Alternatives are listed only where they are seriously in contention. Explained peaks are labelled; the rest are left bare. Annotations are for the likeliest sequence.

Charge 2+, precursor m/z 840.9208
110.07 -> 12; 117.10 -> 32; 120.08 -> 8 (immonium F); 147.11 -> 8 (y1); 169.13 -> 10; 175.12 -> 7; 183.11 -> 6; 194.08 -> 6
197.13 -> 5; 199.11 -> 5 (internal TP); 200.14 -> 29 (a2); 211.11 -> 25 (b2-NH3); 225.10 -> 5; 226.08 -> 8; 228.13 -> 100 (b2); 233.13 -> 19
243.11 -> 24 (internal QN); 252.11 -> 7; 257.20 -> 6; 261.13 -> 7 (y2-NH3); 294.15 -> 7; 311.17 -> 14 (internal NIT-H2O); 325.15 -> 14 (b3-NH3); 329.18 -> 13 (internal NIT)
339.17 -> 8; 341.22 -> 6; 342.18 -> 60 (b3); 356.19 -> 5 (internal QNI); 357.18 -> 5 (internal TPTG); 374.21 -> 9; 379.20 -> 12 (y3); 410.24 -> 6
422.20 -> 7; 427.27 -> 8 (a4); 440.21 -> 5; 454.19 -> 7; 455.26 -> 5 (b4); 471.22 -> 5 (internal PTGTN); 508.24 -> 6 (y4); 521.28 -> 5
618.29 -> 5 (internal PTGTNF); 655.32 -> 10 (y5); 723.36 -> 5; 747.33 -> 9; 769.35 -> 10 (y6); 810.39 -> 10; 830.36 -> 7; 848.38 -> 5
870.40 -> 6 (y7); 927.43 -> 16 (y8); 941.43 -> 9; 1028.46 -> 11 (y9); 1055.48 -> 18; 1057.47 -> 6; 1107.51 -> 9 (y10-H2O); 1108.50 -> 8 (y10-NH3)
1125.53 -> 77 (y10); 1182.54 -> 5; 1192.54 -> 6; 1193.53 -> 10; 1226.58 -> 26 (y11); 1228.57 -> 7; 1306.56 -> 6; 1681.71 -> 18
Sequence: VQNITPTGTNFETMK
Confidence: high, 99%
Mods: none
Formula: C72H117N19O25S
Calculated mass: 1679.8189 Da
Precursor mass error: +4.9 ppm
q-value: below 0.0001
Neutral mass: 1679.827 Da
Residues the ladder does not order: V1-Q2, T13-M14
Likely interfering peptide: M[Oxidation]IINHNMSAMFAQR/2 at m/z 840.40, with 175.12 [y1], 374.21 [b3], 723.36 [y6], 810.39 [y7], 941.43 [y8], 1055.48 [y9], 1192.54 [y10]

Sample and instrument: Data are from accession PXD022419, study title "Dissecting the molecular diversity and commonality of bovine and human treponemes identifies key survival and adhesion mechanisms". Sample conditions: material: cell pellet. The proteins were cleaved with trypsin. Data acquired on Q Exactive.